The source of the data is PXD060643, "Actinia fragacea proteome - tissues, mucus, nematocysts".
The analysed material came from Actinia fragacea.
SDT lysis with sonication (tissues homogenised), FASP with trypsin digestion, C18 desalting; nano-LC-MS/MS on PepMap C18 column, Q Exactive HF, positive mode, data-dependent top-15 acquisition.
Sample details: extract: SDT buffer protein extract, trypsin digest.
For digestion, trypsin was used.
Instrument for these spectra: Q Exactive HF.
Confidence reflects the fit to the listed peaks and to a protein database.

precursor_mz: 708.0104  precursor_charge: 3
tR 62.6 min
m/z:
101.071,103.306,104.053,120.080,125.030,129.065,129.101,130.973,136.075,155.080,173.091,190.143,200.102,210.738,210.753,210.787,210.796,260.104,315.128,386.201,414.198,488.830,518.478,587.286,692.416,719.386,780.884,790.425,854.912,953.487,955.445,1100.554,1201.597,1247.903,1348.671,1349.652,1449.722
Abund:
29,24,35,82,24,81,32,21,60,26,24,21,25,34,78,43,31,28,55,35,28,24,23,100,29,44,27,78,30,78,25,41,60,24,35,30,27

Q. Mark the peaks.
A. Imm-F = 120.080 | b2 = 129.065 | y8 = 953.487 | y7 = 790.425 | y10 = 1201.597 | Imm-Y = 136.075 | b4 = 315.128 | y6 = 719.386 | y9 = 1100.554 | a5 = 386.201 | Imm-M = 104.053 | y11 = 1348.671 | y1-H2O = 129.101 | y14++ = 854.912 | a2 = 101.071 | b5 = 414.198 | int(MQ) = 260.104 | y12 = 1449.722 | y13-NH3++ = 780.884 | b3 = 200.102

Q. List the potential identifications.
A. AGADVMQTFTFYASEDKLK
Est. probability: 99%
Alternative assignments: none found

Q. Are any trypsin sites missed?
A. 1 (after K17).

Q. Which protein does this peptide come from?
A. Betaine--homocysteine S-methyltransferase 1-like isoform X1 (LOC116297504, A0A6P8I1E8, Actinia tenebrosa), residues 60 to 78; it is shared, with other genes numbering 1.

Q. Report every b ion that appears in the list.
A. b2, b3, b4 and b5.

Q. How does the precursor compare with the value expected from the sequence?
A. With a calculated m/z of 708.0102, the error comes to +0.2 ppm.